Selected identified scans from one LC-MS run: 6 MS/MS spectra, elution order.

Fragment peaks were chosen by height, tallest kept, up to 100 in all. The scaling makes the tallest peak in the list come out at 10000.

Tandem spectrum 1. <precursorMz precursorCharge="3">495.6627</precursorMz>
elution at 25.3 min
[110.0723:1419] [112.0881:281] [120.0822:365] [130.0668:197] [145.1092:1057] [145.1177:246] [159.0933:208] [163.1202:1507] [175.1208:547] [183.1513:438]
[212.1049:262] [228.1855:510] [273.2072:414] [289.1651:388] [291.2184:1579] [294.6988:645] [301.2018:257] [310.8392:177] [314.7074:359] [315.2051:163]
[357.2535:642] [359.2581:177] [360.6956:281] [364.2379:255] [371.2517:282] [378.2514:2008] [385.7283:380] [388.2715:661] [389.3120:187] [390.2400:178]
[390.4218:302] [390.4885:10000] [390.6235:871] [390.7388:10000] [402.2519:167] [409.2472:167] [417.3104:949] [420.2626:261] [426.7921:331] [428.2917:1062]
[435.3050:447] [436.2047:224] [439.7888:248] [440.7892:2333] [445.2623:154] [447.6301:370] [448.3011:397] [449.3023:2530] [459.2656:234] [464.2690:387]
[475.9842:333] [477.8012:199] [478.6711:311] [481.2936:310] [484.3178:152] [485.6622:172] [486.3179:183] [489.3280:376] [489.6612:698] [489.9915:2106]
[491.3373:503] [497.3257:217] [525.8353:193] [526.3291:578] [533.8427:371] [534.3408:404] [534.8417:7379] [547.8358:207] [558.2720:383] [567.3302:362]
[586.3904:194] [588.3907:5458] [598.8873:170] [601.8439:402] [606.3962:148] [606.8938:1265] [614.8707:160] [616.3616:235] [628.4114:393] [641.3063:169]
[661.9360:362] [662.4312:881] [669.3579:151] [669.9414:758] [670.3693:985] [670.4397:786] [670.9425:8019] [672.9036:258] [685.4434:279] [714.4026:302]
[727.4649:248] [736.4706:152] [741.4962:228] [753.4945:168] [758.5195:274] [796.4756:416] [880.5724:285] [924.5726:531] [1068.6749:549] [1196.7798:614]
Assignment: (itraq4)-K(itraq4)PNLRPISK(itraq4)
Confidence: 90%
Next best: none
Fragment matches: 112.0881: imm R-NH3 | 273.2072: y1-H2O | 291.2184: y1 | 294.6988: y4 2+ | 314.7074: b3 2+ | 364.2379: y5-NH3 2+ | 371.2517: b4 2+ | 378.2514: y2 | 389.3120: a1 | 417.3104: b1 | 440.7892: b5-NH3 2+ | 449.3023: b5 2+ | 477.8012: y7-NH3 2+ | 481.2936: internal PNLR | 486.3179: y7 2+ | 489.6612: parent-H2O 3+ | 489.9915: parent-NH3 3+ | 491.3373: y3 | 525.8353: y8-H2O 2+ | 526.3291: y8-NH3 2+ | 534.8417: y8 2+ | 588.3907: y4 | 628.4114: b3 | 727.4649: y5-NH3 | 741.4962: b4 | 880.5724: b5-NH3 | 1068.6749: y8

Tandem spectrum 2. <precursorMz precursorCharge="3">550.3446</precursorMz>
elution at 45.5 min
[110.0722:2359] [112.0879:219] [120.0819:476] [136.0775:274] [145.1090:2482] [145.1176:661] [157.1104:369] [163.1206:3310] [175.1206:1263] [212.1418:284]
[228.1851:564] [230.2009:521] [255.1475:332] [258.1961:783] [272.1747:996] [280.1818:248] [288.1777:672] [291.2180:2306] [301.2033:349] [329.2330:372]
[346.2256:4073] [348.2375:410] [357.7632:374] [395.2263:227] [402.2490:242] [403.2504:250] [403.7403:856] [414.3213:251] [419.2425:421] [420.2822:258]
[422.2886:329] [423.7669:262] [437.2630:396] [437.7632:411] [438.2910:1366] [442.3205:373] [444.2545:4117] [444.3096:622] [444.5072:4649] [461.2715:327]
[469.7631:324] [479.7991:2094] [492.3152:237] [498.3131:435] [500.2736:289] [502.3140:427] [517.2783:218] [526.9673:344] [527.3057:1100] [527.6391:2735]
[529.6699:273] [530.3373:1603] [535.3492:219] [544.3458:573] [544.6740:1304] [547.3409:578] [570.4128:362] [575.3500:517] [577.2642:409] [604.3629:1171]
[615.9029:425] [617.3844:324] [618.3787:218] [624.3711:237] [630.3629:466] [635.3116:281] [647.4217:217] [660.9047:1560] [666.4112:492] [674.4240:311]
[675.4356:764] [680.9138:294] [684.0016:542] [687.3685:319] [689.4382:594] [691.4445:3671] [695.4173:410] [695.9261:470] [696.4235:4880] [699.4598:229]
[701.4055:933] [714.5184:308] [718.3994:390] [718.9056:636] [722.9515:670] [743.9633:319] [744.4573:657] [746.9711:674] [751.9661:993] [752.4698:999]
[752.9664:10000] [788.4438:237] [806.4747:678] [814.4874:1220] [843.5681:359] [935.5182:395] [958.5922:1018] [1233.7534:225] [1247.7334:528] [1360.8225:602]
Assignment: (itraq4)-LALK(itraq4)EDK(itraq4)FPR
Confidence: 99%
Next best: none
Fragment matches: 112.0879: imm R-NH3 | 120.0819: imm F | 157.1104: y1-H2O | 175.1206: y1 | 230.2009: a1 | 255.1475: y2-NH3 | 258.1961: b1 | 272.1747: y2 | 329.2330: b2 | 346.2256: y4 2+ | 357.7632: b4 2+ | 395.2263: y5-NH3 2+ | 403.7403: y5 2+ | 414.3213: a3 | 419.2425: y3 | 422.2886: b5 2+ | 442.3205: b3 | 479.7991: b6 2+ | 517.2783: internal K(itraq4)ED | 544.3458: parent-H2O 3+ | 544.6740: parent-NH3 3+ | 604.3629: y7 2+ | 615.9029: b7 2+ | 630.3629: internal LK(itraq4)ED | 660.9047: y8 2+ | 674.4240: y4-NH3 | 689.4382: b8 2+ | 691.4445: y4 | 696.4235: y9 2+ | 714.5184: b4 | 806.4747: y5 | 843.5681: b5 | 935.5182: y6 | 958.5922: b6 | 1360.8225: b8-NH3

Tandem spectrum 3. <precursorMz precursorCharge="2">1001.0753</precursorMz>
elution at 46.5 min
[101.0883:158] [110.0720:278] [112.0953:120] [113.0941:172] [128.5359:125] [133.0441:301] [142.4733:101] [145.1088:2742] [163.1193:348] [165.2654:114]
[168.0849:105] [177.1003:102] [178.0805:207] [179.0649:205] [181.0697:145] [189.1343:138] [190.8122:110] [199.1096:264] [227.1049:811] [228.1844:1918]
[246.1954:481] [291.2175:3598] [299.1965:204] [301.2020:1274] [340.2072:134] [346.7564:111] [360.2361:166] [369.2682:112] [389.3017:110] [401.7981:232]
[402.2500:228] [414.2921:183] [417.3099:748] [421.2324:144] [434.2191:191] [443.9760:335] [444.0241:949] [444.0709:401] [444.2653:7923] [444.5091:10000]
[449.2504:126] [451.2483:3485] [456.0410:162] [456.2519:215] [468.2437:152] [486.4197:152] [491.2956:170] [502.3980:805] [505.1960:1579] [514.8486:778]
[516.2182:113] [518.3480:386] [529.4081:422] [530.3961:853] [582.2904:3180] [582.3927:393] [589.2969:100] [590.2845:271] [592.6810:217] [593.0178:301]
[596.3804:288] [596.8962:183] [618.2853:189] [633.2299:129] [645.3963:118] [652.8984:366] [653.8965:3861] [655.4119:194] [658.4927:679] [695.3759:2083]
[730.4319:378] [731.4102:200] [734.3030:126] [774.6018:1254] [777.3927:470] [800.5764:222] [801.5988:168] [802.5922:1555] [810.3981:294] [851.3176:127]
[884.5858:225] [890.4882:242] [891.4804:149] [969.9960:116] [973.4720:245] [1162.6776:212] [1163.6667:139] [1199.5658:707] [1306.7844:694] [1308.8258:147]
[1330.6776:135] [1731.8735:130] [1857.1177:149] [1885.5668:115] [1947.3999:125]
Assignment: (itraq4)-K(itraq4)LK(itraq4)PEYDIMC(cam)K(itraq4)
Confidence: 99%
Next best: none
Fragment matches: 133.0441: imm C(cam) | 145.1088: intact tag | 291.2175: y1 | 417.3099: b1 | 434.2191: y2-NH3 | 451.2483: y2 | 502.3980: a2 | 505.1960: internal PEYD | 514.8486: b5 2+ | 530.3961: b2 | 582.2904: y3 | 596.3804: b6 2+ | 618.2853: internal PEYDI | 653.8965: b7 2+ | 695.3759: y4 | 774.6018: a3 | 802.5922: b3 | 810.3981: y5 | 973.4720: y6 | 1199.5658: y8 | 1306.7844: b7

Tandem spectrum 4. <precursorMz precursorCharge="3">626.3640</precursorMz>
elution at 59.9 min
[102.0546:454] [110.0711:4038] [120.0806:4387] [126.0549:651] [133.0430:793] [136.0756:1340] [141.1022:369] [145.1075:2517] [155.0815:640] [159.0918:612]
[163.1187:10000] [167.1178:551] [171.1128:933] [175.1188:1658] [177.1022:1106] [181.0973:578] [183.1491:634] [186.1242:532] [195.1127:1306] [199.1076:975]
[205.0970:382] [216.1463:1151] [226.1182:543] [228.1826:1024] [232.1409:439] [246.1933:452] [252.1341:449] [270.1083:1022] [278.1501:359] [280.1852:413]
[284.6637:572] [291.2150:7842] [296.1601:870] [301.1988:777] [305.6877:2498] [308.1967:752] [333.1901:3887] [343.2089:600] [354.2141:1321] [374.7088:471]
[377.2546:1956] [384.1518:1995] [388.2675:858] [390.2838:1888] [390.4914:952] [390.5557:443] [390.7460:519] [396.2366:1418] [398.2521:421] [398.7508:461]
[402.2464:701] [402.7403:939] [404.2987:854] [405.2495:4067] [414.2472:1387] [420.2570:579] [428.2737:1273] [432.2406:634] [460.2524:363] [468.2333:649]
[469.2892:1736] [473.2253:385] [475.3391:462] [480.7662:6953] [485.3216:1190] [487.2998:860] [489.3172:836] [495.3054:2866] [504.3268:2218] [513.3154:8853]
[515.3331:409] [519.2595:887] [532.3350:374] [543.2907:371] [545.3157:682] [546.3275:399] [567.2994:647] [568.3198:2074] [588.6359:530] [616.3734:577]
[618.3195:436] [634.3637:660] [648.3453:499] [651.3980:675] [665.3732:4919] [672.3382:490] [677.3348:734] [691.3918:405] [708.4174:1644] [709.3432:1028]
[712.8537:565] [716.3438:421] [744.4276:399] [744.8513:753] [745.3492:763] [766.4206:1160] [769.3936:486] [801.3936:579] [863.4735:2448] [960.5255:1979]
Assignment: (itraq4)-APTVPPPLPPTPPQPAR
Confidence: 99%
Next best: none
Fragment matches: 145.1075: intact tag | 175.1188: y1 | 216.1463: b1 | 278.1501: internal PPT-H2O | 284.6637: y5 2+ | 296.1601: internal PPT | 308.1967: internal PPL | 333.1901: y6 2+ | 343.2089: y3 | 374.7088: y7-H2O 2+ | 396.2366: b3-H2O | 405.2495: internal PPPL | 414.2472: b3 | 432.2406: y8 2+ | 480.7662: y9 2+ | 485.3216: a4 | 495.3054: b4-H2O | 513.3154: b4 | 568.3198: y5 | 634.3637: y12 2+ | 648.3453: y6-NH3 | 665.3732: y6 | 766.4206: y7 | 863.4735: y8 | 960.5255: y9

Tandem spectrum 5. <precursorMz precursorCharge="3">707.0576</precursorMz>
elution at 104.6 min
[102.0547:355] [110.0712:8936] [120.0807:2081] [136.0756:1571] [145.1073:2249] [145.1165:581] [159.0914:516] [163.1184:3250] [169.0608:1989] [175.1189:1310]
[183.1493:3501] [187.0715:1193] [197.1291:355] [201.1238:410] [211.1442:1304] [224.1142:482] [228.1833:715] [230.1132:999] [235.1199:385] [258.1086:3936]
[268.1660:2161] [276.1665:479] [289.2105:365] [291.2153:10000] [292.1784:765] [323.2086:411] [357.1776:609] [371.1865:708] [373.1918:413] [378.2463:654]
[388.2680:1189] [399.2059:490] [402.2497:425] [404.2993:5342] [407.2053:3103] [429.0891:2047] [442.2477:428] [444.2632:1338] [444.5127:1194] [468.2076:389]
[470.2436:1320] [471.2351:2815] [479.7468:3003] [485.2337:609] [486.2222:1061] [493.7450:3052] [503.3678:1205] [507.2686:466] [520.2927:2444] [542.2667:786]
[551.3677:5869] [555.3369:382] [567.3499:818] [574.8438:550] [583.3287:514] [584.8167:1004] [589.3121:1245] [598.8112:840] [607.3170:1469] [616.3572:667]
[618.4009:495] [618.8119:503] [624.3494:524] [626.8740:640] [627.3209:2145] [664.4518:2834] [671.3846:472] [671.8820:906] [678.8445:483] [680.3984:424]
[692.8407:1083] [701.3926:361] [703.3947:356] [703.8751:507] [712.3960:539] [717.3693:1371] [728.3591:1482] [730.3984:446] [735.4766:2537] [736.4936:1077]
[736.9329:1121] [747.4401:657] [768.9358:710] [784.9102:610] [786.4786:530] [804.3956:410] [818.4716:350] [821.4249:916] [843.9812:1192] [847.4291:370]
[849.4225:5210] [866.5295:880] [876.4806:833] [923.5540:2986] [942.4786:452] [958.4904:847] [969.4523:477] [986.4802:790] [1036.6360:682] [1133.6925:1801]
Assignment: (itraq4)-FDLSQNHPLGMAIFLK(itraq4)
Confidence: 99%
Next best: none
Fragment matches: 110.0712: imm H | 120.0807: imm F | 183.1493: internal PL-CO | 201.1238: internal LS | 211.1442: internal PL | 235.1199: internal HP | 268.1660: internal PLG | 291.2153: y1 | 292.1784: b1 | 373.1918: internal LGMA | 399.2059: internal PLGM | 404.2993: y2 | 407.2053: b2 | 470.2436: internal PLGMA | 485.2337: b7-NH3 2+ | 493.7450: b7 2+ | 520.2927: b3 | 542.2667: b8 2+ | 551.3677: y3 | 567.3499: y9 2+ | 583.3287: internal PLGMAI | 589.3121: b4-H2O | 598.8112: b9 2+ | 607.3170: b4 | 618.8119: b10-NH3 2+ | 627.3209: b10 2+ | 664.4518: y4 | 692.8407: b11 2+ | 701.3926: parent-NH3 3+ | 717.3693: b5-H2O | 728.3591: b12 2+ | 735.4766: y5 | 784.9102: b13 2+ | 821.4249: a6 | 849.4225: b6 | 866.5295: y6 | 923.5540: y7 | 958.4904: a7 | 969.4523: b7-NH3 | 986.4802: b7 | 1036.6360: y8 | 1133.6925: y9

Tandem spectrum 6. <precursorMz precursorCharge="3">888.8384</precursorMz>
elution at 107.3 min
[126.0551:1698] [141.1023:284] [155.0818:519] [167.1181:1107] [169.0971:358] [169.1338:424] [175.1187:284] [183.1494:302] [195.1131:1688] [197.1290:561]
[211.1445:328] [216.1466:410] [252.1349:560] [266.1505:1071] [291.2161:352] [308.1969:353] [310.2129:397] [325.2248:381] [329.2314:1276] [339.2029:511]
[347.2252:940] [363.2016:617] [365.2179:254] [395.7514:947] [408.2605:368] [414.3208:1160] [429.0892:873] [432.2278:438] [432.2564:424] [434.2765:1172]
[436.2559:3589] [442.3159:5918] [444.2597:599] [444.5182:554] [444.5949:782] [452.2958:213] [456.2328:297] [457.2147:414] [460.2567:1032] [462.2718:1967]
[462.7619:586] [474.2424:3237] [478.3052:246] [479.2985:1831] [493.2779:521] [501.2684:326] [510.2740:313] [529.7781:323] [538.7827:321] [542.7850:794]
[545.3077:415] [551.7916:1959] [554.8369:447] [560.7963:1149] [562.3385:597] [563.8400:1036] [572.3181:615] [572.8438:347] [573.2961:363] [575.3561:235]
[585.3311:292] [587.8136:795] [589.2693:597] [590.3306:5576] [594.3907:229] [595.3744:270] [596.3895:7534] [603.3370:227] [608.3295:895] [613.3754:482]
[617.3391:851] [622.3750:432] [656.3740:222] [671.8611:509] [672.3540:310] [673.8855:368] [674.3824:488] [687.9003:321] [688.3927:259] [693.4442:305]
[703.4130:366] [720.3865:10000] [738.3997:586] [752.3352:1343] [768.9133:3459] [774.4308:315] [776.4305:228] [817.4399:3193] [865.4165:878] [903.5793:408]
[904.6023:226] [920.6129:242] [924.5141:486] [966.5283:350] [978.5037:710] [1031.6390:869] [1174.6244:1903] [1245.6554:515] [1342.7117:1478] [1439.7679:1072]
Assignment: (itraq4)-ALLPGPPLQPPPPAPVLLYDQGGGR
Confidence: 99%
Next best: none
Fragment matches: 141.1023: internal PA-CO | 155.0818: internal PG | 167.1181: internal PP-CO | 169.0971: internal PA | 169.1338: internal PV-CO | 175.1187: y1 | 183.1494: internal LP-CO | 195.1131: internal PP | 197.1290: internal PV | 211.1445: internal LP | 216.1466: b1 | 252.1349: internal PGP | 266.1505: internal PPA | 308.1969: internal PPL | 310.2129: internal PVL | 329.2314: b2 | 339.2029: internal PLQ | 363.2016: internal PPPA | 365.2179: internal LPGP | 414.3208: a3 | 436.2559: internal PPLQ | 442.3159: b3 | 457.2147: y5-NH3 | 460.2567: internal PPPPA | 462.2718: internal PGPPL | 474.2424: y5 | 478.3052: internal PAPVL | 575.3561: internal PPAPVL | 587.8136: y11 2+ | 589.2693: y6 | 590.3306: internal PGPPLQ | 596.3895: b5 | 671.8611: y13 2+ | 693.4442: b6 | 720.3865: y14 2+ | 752.3352: y7 | 768.9133: y15 2+ | 817.4399: y16 2+ | 865.4165: y8 | 903.5793: b8 | 978.5037: y9 | 1031.6390: b9 | 1174.6244: y11 | 1245.6554: y12 | 1342.7117: y13 | 1439.7679: y14

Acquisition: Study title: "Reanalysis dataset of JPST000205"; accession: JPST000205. The sample derives from Homo sapiens. Conditions of this sample: strain: HCT116; material: cells; health: colorectal cancer; itraq mix: metastatic clone (116, 117) vs non-metastatic parent clone (114, 115). Protease: trypsin. Data were collected on LTQ Orbitrap Velos.